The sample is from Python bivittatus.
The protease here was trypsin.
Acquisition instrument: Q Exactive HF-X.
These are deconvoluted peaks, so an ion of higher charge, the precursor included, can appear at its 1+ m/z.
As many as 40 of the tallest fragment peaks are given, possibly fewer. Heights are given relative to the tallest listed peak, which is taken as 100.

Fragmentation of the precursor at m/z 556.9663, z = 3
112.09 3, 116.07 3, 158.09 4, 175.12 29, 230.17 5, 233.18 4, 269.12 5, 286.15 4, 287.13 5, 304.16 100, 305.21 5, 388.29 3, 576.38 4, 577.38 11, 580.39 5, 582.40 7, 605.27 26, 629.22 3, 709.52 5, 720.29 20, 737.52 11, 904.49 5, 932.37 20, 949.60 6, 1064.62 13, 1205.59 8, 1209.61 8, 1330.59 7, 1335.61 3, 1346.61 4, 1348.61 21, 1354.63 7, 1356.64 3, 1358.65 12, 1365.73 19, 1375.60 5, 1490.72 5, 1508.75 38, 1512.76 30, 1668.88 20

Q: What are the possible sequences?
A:
  [TMTpro]-K[TMTpro]PDDWDER | 99%

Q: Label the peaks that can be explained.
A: y2 at 304.16, y1 at 175.12, y4 at 605.27, p at 1668.88, y7 at 932.37, y5 at 720.29, b6 at 1365.73, b4 at 1064.62, b1 at 737.52, b3 at 949.60, y2-NH3 at 287.13, whole tag at 305.21, a1 at 709.52, y2-H2O at 286.15, y1-NH3 at 158.09, immonium R-NH3 at 112.09, PDDWD internal at 629.22

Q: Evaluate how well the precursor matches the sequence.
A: Since the calculated m/z is 556.9661, the error works out to +0.4 ppm.